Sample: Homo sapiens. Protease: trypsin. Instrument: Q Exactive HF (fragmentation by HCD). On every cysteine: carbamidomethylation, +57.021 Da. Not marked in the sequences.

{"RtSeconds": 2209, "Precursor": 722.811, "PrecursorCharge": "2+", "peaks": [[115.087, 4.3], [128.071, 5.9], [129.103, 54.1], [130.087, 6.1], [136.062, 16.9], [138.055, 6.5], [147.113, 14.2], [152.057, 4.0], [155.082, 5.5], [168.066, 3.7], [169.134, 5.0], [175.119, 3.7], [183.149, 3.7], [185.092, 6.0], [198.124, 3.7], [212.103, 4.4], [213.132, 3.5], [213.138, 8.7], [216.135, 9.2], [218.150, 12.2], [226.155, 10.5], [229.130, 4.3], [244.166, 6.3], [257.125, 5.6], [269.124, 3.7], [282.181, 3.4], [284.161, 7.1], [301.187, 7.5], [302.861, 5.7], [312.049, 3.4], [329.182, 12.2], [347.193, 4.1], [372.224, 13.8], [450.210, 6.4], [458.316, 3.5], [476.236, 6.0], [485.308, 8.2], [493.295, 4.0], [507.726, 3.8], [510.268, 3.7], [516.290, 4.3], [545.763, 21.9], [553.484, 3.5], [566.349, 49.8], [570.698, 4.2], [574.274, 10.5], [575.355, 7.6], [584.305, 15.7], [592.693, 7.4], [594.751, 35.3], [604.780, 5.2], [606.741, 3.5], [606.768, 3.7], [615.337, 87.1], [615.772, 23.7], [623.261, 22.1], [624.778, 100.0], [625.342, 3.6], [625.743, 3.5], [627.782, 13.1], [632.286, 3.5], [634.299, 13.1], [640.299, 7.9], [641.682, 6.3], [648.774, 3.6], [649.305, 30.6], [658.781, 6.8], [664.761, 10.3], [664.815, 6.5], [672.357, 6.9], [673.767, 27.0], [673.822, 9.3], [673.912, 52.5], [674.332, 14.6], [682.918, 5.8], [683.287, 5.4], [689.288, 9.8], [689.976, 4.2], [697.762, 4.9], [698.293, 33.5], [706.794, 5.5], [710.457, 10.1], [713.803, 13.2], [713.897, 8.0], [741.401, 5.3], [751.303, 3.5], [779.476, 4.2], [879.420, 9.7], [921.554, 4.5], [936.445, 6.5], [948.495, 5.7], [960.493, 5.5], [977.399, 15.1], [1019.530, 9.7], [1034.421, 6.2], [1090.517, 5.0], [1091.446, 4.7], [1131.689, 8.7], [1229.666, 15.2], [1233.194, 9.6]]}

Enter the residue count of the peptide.
It contains 16 residues.

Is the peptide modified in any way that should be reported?
Yes. Modification(s): phosphorylation on S10.

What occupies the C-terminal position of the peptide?
Lysine (K).

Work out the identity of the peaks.
147.11 [y1 +K] | 244.17 [y2 +P] | 301.19 [y3 +G] | 372.22 [y4 +A] | 584.31 [y6 +PD] | 751.30 [y7 +S(ph)] | 977.40 [y9 +PE] | 1034.42 [y10 +G] | 1091.45 [y11 +G] | 594.75 [y12++ +P] | 623.26 [y13++ +G] | 658.78 [y14++ +A] | 257.13 [b4] | 129.10 [y1-H2O] | 130.09 [y1-NH3] | 226.16 [y2-H2O] | 284.16 [y3-NH3] | 879.42 [y9-H3PO4] | 936.45 [y10-H3PO4] | 1090.52 [y12-H3PO4] | 545.76 [y12-H3PO4++] | 574.27 [y13-H3PO4++] | 450.21 [b7-H2O] | 229.13 [a4] | 673.82 [precursor-H3PO4++] | 713.80 [precursor-H2O++] | 212.10 [int. GPG] | 269.12 [int. GPGG]

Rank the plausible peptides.
AGAGPGGPES(ph)PDAGPK
Reliability: 0.99